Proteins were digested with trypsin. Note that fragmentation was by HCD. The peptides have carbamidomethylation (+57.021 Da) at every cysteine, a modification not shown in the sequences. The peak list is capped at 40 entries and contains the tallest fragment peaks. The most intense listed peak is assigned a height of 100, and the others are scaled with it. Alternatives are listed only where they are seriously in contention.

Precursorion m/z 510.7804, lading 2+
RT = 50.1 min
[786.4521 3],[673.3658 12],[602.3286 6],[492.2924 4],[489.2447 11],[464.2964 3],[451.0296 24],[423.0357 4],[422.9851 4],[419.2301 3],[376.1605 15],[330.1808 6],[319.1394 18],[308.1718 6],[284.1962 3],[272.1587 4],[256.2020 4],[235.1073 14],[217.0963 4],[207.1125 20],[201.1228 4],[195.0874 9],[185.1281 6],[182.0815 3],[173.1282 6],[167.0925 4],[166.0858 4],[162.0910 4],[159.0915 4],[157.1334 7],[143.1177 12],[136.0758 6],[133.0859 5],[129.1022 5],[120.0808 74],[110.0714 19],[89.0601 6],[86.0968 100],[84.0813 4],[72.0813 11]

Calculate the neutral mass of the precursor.
Neutral mass: 1019.546 Da; formula: (m/z − 1.00728) × 2.

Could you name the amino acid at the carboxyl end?
The residue is tyrosine (Y).

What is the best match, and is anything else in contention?
- FSIAILGHY, 0.99

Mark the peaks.
- L/I immonium, 86.10
- H immonium, 110.07
- F immonium, 120.08
- Y immonium, 136.08
- int. IA-CO, 157.13
- int. GH-CO, 167.09
- int. SI-CO, 173.13
- y1, 182.08
- int. IA, 185.13
- int. GH, 195.09
- int. SI, 201.12
- a2, 207.11
- b2-H2O, 217.10
- b2, 235.11
- int. SIA, 272.16
- int. ILG, 284.20
- int. LGH, 308.17
- y2, 319.14
- b3-H2O, 330.18
- y3, 376.16
- b4, 419.23
- y4, 489.24
- y5, 602.33
- y6, 673.37
- y7, 786.45

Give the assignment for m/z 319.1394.
The m/z 319.1394 peak is y2, meaning the last 2 residues (HY), charge 1+.

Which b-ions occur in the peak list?
b2 and b4.

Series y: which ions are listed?
y1, y2, y3, y4, y5, y6 and y7.

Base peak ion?
What appears at m/z 86.0968 is L/I immonium, namely the immonium ion of leucine or isoleucine.